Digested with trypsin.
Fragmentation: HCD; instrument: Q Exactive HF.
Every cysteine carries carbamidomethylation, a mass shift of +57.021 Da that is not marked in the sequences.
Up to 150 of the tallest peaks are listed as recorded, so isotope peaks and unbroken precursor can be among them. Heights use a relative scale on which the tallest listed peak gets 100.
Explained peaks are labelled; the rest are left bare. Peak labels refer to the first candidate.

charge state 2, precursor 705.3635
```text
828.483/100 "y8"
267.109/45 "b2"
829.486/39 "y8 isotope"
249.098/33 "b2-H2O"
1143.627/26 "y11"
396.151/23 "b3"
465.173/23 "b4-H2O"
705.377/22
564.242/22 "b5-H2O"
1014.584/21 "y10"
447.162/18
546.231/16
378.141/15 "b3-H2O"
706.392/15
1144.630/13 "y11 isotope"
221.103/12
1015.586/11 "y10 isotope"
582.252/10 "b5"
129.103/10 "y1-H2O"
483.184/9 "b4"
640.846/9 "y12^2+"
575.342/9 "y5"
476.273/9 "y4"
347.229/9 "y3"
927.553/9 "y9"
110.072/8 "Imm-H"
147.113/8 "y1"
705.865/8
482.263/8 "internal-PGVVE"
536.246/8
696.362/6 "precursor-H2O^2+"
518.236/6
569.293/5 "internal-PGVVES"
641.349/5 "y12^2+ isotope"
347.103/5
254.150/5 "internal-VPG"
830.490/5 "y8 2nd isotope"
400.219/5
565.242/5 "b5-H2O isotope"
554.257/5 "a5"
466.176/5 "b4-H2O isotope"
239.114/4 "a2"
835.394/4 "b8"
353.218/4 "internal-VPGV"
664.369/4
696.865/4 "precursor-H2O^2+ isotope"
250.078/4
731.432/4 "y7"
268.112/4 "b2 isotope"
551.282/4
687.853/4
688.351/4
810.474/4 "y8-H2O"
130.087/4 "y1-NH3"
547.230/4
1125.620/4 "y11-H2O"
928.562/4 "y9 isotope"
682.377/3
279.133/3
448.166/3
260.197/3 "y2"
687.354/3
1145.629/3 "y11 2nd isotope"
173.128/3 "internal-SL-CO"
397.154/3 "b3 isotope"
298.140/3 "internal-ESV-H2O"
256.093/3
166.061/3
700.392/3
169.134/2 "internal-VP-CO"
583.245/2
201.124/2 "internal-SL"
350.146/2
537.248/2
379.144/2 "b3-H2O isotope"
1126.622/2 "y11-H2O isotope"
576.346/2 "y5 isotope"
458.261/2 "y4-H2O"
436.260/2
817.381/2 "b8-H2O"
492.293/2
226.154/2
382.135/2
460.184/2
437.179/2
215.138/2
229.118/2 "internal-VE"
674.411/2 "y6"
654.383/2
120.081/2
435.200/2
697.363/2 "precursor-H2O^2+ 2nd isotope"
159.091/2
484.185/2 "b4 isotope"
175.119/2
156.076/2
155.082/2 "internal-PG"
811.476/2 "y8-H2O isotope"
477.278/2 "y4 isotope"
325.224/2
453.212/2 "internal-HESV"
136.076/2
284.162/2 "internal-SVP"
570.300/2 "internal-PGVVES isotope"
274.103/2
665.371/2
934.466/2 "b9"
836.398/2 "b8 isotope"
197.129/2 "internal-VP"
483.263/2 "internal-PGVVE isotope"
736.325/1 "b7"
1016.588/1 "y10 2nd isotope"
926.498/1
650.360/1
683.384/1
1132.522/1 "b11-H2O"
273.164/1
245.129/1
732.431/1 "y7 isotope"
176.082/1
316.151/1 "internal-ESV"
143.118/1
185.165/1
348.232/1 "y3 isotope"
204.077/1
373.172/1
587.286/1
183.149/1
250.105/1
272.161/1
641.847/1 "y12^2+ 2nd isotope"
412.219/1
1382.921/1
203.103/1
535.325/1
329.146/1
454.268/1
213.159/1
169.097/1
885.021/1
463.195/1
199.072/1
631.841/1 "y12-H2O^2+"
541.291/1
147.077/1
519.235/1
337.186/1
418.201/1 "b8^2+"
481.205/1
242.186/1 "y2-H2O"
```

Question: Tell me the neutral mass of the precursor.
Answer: Evaluating 2 × (m/z − 1.00728) gives 1408.712 Da.

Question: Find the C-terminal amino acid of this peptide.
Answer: K, lysine.

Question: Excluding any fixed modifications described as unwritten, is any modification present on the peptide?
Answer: Modifications to report: none.

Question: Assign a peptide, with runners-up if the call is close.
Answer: EHESVPGVVESLK
Reliability: probable, 90%

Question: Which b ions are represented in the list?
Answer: b2, b3, b4, b5, b7, b8 and b9.

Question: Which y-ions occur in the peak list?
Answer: y1, y2, y3, y4, y5, y6, y7, y8, y9, y10, y11 and y12.

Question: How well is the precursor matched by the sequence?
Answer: Error in ppm: -5.2 (calculated m/z 705.3672).

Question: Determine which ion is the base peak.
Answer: Peak m/z 828.483 -> y8: the last 8 residues (PGVVESLK), charge 1+.